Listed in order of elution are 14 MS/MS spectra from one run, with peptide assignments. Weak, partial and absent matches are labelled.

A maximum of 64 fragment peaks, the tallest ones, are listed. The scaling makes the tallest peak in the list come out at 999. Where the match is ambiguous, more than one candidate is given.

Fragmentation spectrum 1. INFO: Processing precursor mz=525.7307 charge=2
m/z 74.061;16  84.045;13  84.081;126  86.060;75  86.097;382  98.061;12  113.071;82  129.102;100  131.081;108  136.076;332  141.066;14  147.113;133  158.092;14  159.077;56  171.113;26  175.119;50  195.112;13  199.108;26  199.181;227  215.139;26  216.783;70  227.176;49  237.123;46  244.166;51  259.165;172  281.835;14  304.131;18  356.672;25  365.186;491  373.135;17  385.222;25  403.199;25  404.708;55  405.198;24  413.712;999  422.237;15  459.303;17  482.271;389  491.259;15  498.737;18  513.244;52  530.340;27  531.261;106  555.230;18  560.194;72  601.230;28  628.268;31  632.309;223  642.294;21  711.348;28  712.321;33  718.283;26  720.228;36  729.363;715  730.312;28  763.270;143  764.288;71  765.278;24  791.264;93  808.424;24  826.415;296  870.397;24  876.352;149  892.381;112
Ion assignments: 147.113 (y1+), 491.259 (y4+), 628.268 (y5+), 892.381 (y7+), 159.077 (b2+), 560.194 (b5+), 720.228 (b6+), 791.264 (b7+), 129.102 (y1-H2O+), 141.066 (b2-H2O+), 304.131 (b3-H2O+), 131.081 (a2+), 763.270 (a7+), 74.061 (immonium T), 84.081 (immonium K-NH3), 86.097 (immonium L/I), 136.076 (immonium Y)
ID: GTYTDC[+57.0215]AIK plus a sodium ion in place of a proton (+21.982 Da), site not determined
Confidence in the match: 0.75
Runners-up: anything else (prob. 0.25)

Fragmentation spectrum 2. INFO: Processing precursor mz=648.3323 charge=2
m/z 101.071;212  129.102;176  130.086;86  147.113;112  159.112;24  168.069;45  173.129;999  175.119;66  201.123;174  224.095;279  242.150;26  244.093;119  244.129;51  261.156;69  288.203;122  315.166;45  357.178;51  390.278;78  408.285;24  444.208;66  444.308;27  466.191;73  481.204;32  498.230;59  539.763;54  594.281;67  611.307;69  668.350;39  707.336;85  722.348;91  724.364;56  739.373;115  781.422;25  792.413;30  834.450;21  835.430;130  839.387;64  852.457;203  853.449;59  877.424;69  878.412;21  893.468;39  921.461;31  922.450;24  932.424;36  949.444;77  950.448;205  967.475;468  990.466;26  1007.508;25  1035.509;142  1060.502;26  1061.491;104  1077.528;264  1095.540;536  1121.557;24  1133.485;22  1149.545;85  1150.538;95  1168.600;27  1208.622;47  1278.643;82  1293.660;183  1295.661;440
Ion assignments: -
ID: no reliable match

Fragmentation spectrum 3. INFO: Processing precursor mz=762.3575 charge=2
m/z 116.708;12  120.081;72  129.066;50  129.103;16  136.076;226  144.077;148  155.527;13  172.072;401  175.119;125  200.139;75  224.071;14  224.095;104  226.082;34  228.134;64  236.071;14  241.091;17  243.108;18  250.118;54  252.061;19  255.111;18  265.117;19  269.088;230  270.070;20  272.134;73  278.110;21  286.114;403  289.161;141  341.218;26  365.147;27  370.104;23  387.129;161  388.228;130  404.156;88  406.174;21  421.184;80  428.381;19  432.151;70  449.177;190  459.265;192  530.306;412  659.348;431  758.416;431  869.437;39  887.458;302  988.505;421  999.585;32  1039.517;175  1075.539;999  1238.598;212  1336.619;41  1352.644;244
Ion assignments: 175.119 (y1+), 289.161 (y2+), 388.228 (y3+), 459.265 (y4+), 530.306 (y5+), 659.348 (y6+), 758.416 (y7+), 887.458 (y8+), 988.505 (y9+), 1075.539 (y10+), 1238.598 (y11+), 1352.644 (y12+), 172.072 (b1+), 286.114 (b2+), 449.177 (b3+), 272.134 (y2-NH3+), 269.088 (b2-NH3+), 432.151 (b3-NH3+), 144.077 (a1+), 421.184 (a3+), 365.147 (internal NYS), 136.076 (immonium Y)
ID: [+43.0058]-QNYSTEVEAAVNR
Confidence in the match: 0.90

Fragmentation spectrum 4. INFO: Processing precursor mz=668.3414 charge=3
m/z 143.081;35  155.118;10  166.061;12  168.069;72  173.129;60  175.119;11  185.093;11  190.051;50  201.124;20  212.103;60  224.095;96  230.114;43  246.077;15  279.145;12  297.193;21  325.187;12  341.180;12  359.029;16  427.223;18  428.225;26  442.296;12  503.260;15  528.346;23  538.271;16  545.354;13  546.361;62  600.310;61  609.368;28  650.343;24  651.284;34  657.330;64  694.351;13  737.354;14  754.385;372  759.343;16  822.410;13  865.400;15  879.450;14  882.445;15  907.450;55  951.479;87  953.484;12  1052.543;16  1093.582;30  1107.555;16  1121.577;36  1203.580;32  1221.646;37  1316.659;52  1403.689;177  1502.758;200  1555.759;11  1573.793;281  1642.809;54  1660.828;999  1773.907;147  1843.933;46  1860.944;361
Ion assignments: 175.119 (y1+), 503.260 (y5+), 600.310 (y6+), 657.330 (y7+), 754.385 (y8+), 882.445 (y9+), 953.484 (y10+), 1052.543 (y11+), 1203.580 (y12+), 1316.659 (y13+), 1502.758 (y15+), 1573.793 (y16+), 1660.828 (y17+), 1773.907 (y18+), 1860.944 (y19+), 143.081 (b2+), 230.114 (b3+), 951.479 (b10+), 1121.577 (b12+), 737.354 (y8-NH3+), 1642.809 (y17-H2O+), 822.410 (y17-NH3++), 1843.933 (y19-NH3+), 212.103 (b3-H2O+), 325.187 (b4-H2O+), 1093.582 (a12+), 173.129 (internal SI-CO), 185.093 (internal PS), 201.124 (internal SI)
ID: AASISAVSLEVAQPGPSSGPR and a sodium ion in place of a proton (+21.982 Da), position not fixed by the fragments
Confidence in the match: 0.90

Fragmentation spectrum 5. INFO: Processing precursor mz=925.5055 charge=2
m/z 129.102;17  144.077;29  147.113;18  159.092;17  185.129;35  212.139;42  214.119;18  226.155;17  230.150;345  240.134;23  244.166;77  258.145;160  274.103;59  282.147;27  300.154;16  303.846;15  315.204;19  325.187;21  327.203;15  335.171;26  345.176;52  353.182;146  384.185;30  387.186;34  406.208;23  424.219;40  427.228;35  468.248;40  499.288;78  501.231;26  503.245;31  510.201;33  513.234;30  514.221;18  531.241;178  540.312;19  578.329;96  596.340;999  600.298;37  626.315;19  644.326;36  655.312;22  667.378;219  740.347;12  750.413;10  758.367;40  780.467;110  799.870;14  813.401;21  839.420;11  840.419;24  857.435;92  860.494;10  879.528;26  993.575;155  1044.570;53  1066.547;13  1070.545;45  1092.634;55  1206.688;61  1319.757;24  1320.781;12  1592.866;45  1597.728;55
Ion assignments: 147.113 (y1+), 244.166 (y2+), 315.204 (y3+), 499.288 (y5+), 596.340 (y6+), 667.378 (y7+), 780.467 (y8+), 879.528 (y9+), 993.575 (y10+), 1092.634 (y11+), 1206.688 (y12+), 1319.757 (y13+), 1592.866 (y16+), 258.145 (b2+), 345.176 (b3+), 531.241 (b5+), 644.326 (b6+), 758.367 (b7+), 857.435 (b8+), 1070.545 (b10+), 129.102 (y1-H2O+), 226.155 (y2-H2O+), 578.329 (y6-H2O+), 240.134 (b2-H2O+), 384.185 (b4-H2O+), 513.234 (b5-H2O+), 626.315 (b6-H2O+), 839.420 (b8-H2O+), 840.419 (b8-NH3+), 230.150 (a2+), 503.245 (a5+), 185.129 (internal IA), 214.119 (internal NV), 274.103 (internal SGE), 282.147 (internal PPS), 300.154 (internal GEI), 327.203 (internal INV), 353.182 (internal APPS), 387.186 (internal ISGE), 427.228 (internal NVNV)
ID: [+57.0215]-SISGEINVNVIAPPSAPK
Confidence in the match: 0.65
Runners-up: anything else (prob. 0.35)

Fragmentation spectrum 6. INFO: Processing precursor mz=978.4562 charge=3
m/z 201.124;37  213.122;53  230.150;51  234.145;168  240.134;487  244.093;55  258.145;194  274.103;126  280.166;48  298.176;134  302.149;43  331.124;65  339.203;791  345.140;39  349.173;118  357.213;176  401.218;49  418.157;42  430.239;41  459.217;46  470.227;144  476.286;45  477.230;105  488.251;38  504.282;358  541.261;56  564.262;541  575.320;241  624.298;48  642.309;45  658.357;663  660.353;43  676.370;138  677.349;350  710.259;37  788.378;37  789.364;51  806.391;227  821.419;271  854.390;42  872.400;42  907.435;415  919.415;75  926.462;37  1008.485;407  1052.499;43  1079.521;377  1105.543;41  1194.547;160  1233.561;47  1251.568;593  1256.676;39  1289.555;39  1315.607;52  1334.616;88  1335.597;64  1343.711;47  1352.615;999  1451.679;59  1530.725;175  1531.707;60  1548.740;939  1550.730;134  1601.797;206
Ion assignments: 234.145 (y2+), 349.173 (y3+), 477.230 (y4+), 564.262 (y5+), 677.349 (y6+), 806.391 (y7+), 907.435 (y8+), 1008.485 (y9+), 1079.521 (y10+), 1194.547 (y11+), 1251.568 (y12+), 1352.615 (y13+), 1451.679 (y14+), 1548.740 (y15+), 258.145 (b2+), 357.213 (b3+), 504.282 (b4+), 575.320 (b5+), 676.370 (b6+), 926.462 (b8+), 459.217 (y4-H2O+), 788.378 (y7-H2O+), 789.364 (y7-NH3+), 1233.561 (y12-H2O+), 1334.616 (y13-H2O+), 1335.597 (y13-NH3+), 1530.725 (y15-H2O+), 1531.707 (y15-NH3+), 240.134 (b2-H2O+), 339.203 (b3-H2O+), 658.357 (b6-H2O+), 821.419 (b7-H2O+), 1052.499 (b10-H2O+), 230.150 (a2+), 476.286 (a4+), 201.124 (internal VT), 244.093 (internal QD), 274.103 (internal SGE), 280.166 (internal PVT-H2O), 298.176 (internal PVT), 331.124 (internal SQD), 345.140 (internal TGDA), 418.157 (internal SQDS), 470.227 (internal PVTGD), 541.261 (internal PVTGDA)
ID: [+57.0215]-ISVFATYSSGEGEPVTGDATTELSQDSK
Confidence in the match: 0.75
Runners-up: anything else (prob. 0.25)

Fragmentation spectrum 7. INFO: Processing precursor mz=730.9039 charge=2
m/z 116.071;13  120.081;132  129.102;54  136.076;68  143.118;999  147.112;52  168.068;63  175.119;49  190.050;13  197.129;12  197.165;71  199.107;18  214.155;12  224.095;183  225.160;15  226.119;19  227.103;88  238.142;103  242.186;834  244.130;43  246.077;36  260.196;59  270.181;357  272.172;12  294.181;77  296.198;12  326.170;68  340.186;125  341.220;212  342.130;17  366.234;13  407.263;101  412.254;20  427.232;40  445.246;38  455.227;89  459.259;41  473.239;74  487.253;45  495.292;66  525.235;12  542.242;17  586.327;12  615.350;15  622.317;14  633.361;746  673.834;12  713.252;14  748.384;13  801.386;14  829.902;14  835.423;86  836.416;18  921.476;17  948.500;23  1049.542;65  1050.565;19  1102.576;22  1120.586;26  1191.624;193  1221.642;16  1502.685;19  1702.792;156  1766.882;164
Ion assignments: 147.112 (y1+), 294.181 (y2+), 407.263 (y3+), 633.361 (y5+), 748.384 (y6+), 835.423 (y7+), 948.500 (y8+), 1049.542 (y9+), 1120.586 (y10+), 1191.624 (y11+), 270.181 (b2+), 341.220 (b3+), 412.254 (b4+), 129.102 (y1-H2O+), 615.350 (y5-H2O+), 1102.576 (y10-H2O+), 495.292 (b5-H2O+), 143.118 (a1+), 242.186 (a2+), 199.107 (internal PE-CO), 226.119 (internal AAT-H2O), 227.103 (internal PE), 244.130 (internal AAT), 340.186 (internal PEL), 342.130 (internal DPE), 487.253 (internal PELF), 120.081 (immonium F)
ID: [+57.0215]-IVAATLSDPELFK
Confidence in the match: 0.70
Runners-up: anything else (prob. 0.30)

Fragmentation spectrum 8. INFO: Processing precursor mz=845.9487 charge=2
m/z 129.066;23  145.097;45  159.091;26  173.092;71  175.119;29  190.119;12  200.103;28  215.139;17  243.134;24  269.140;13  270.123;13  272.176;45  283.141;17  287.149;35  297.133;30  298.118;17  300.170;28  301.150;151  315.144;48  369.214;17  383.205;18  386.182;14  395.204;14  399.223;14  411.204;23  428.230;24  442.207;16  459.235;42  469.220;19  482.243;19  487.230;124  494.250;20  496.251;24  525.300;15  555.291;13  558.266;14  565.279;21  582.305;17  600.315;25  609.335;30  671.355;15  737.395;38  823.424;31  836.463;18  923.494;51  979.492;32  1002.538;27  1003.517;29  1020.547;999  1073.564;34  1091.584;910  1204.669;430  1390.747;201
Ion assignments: 175.119 (y1+), 395.204 (y3+), 496.251 (y4+), 609.335 (y5+), 737.395 (y6+), 836.463 (y7+), 923.494 (y8+), 1020.547 (y9+), 1091.584 (y10+), 1204.669 (y11+), 1390.747 (y12+), 173.092 (b2+), 301.150 (b3+), 487.230 (b4+), 600.315 (b5+), 671.355 (b6+), 1002.538 (y9-H2O+), 1003.517 (y9-NH3+), 1073.564 (y10-H2O+), 283.141 (b3-H2O+), 469.220 (b4-H2O+), 582.305 (b5-H2O+), 145.097 (a2+), 459.235 (a4+), 200.103 (internal AQ), 215.139 (internal LT), 272.176 (internal WI-CO), 287.149 (internal QW-CO), 300.170 (internal WI), 315.144 (internal QW), 369.214 (internal IAPS), 386.182 (internal AQW), 428.230 (internal QWI), 525.300 (internal PSVQL), 159.091 (immonium W)
ID: TAQWIAPSVQLTGYR
Confidence in the match: 0.99

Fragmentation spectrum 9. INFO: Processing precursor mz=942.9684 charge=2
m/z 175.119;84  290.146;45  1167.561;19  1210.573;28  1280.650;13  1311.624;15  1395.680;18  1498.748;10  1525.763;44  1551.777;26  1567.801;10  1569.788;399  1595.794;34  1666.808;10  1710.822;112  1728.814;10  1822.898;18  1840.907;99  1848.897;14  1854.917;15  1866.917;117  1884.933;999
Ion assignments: -
ID: no reliable match

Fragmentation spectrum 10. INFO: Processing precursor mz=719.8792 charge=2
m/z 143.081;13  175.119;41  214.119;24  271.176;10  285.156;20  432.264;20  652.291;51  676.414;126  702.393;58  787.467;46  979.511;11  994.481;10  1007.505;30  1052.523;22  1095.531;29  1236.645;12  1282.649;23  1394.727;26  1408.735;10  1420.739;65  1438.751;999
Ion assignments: 175.119 (y1+), 787.467 (y7+), 143.081 (b2+), 214.119 (b3+), 652.291 (b7+), 1007.505 (b10+), 994.481 (y9-NH3+), 1095.531 (y10-NH3+), 979.511 (a10+), 1438.751 (precursor+)
ID: AAAITSDLLESLGR plus a sodium ion in place of a proton (+21.982 Da), site not determined
Confidence in the match: 0.40
Runners-up: anything else (prob. 0.60)

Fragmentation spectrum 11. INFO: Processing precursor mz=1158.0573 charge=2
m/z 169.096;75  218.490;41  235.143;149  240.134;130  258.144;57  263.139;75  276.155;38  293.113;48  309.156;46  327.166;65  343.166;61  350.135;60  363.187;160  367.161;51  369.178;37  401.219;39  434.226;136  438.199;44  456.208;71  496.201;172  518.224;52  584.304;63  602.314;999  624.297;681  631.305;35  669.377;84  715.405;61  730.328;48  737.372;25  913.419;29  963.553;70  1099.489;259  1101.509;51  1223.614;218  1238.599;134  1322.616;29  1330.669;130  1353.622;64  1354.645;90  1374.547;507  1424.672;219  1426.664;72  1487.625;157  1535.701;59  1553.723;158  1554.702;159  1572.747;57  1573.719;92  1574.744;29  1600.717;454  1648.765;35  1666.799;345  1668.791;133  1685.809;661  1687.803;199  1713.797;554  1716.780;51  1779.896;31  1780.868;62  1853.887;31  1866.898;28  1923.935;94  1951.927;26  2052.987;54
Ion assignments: 276.155 (y2+), 363.187 (y3+), 434.226 (y4+), 602.314 (y6+), 715.405 (y7+), 1353.622 (y12+), 1424.672 (y13+), 1553.723 (y14+), 1666.799 (y15+), 1779.896 (y16+), 1866.898 (y17+), 1923.935 (y18+), 2052.987 (y19+), 263.139 (b2+), 1099.489 (b10+), 1374.547 (b12+), 1487.625 (b13+), 1600.717 (b14+), 1713.797 (b15+), 258.144 (y2-H2O+), 584.304 (y6-H2O+), 1535.701 (y14-H2O+), 1648.765 (y15-H2O+), 518.224 (b5-H2O+), 631.305 (b6-H2O+), 235.143 (a2+), 1685.809 (a15+), 169.096 (internal PA), 240.134 (internal PAA), 293.113 (internal YE), 327.166 (internal PAAS), 350.135 (internal YEG), 456.208 (internal PAASE)
ID: VYEGSILEADC[+57.0215]DILIPAASEK plus a sodium ion in place of a proton (+21.982 Da), site not determined
Confidence in the match: 0.90

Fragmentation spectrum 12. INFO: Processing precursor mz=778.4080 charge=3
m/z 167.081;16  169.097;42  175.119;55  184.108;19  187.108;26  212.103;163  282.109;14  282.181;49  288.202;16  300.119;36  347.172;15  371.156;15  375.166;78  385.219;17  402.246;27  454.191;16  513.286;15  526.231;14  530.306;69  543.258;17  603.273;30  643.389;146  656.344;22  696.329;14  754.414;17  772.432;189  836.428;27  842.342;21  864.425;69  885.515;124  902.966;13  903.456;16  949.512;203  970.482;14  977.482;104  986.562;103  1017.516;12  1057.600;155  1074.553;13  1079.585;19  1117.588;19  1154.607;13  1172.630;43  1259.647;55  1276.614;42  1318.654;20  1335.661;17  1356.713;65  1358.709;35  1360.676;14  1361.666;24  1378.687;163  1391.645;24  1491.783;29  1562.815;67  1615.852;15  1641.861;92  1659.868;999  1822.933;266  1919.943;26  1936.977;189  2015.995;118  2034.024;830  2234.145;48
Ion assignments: -
ID: no confident match

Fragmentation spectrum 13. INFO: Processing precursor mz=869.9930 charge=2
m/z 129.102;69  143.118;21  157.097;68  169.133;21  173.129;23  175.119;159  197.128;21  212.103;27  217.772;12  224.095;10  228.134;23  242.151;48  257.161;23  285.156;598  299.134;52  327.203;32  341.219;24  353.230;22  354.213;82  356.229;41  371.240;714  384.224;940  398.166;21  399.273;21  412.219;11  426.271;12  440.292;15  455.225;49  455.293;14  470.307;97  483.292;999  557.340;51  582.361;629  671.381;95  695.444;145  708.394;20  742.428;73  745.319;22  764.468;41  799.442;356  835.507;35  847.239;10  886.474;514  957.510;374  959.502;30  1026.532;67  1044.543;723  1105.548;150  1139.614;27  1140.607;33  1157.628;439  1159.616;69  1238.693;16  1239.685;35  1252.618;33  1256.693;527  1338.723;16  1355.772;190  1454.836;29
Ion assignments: 175.119 (y1+), 371.240 (y3+), 470.307 (y4+), 557.340 (y5+), 671.381 (y6+), 799.442 (y8+), 886.474 (y9+), 957.510 (y10+), 1044.543 (y11+), 1157.628 (y12+), 1256.693 (y13+), 1355.772 (y14+), 1454.836 (y15+), 157.097 (b1+), 285.156 (b2+), 384.224 (b3+), 483.292 (b4+), 582.361 (b5+), 695.444 (b6+), 353.230 (y3-H2O+), 354.213 (y3-NH3+), 1026.532 (y11-H2O+), 1139.614 (y12-H2O+), 1140.607 (y12-NH3+), 1238.693 (y13-H2O+), 764.468 (b7-H2O+), 835.507 (b8-H2O+), 129.102 (a1+), 257.161 (a2+), 356.229 (a3+), 169.133 (internal VP-CO), 197.128 (internal VP), 228.134 (internal QV), 327.203 (internal QVV), 426.271 (internal QVVV)
ID: [+43.0058]-IQVVVLSASGANSVPVR
Confidence in the match: 0.90

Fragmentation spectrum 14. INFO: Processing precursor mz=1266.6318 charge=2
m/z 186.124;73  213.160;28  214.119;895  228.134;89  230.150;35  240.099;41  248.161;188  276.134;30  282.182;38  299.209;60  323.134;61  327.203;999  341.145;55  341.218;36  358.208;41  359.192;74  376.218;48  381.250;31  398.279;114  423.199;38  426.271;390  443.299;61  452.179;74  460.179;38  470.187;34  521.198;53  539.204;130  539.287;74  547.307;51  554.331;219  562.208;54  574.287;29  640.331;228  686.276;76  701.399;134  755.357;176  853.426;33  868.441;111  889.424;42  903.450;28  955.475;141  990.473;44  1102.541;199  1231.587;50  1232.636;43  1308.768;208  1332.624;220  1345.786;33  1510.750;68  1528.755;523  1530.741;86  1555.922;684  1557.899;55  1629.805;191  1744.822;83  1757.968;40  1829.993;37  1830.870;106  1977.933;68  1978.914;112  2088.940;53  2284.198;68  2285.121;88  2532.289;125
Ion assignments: 248.161 (y2+), 376.218 (y3+), 539.287 (y4+), 640.331 (y5+), 755.357 (y6+), 868.441 (y7+), 955.475 (y8+), 1102.541 (y9+), 1231.587 (y10+), 1332.624 (y11+), 1528.755 (y13+), 1629.805 (y14+), 1744.822 (y15+), 1978.914 (y17+), 214.119 (b2+), 327.203 (b3+), 426.271 (b4+), 554.331 (b5+), 701.399 (b6+), 903.450 (b8+), 2285.121 (b20+), 230.150 (y2-H2O+), 358.208 (y3-H2O+), 359.192 (y3-NH3+), 1510.750 (y13-H2O+), 186.124 (a2+), 299.209 (a3+), 398.279 (a4+), 213.160 (internal LV), 228.134 (internal VQ), 276.134 (internal QF), 341.218 (internal LVQ), 574.287 (internal PVTEF)
ID: [+57.0215]-VGLVQFSDTPVTEFSLDTYQTK
Confidence in the match: 0.75
Runners-up: anything else (prob. 0.25)

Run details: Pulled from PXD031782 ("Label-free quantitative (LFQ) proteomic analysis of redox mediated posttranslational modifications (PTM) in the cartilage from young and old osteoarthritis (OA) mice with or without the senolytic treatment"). Species sampled: Mus musculus. Sample details: strain: C57BL/6; material: knee joint cartilage; health: osteoarthritis (anterior cruciate ligament transection). Protease for the digest: trypsin. Instrument of acquisition: Q Exactive HF.